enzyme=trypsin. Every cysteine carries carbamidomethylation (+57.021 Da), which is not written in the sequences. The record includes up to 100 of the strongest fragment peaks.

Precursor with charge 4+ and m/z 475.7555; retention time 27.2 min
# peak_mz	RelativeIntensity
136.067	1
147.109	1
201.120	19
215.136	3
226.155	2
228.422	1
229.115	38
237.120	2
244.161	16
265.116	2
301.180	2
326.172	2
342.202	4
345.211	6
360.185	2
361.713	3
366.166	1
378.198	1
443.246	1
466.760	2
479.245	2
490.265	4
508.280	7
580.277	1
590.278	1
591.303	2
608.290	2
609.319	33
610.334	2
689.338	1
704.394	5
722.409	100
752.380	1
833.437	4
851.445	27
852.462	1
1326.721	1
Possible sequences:
* VLEDVREDMLETLIPK [60%]
Precursor neutral mass: 1898.993 Da
Peak annotations: 244.161 y(2) | 722.409 y(12)++ | 342.202 b(3) | 226.155 y(2)-H2O | 1326.721 y(11)-H2O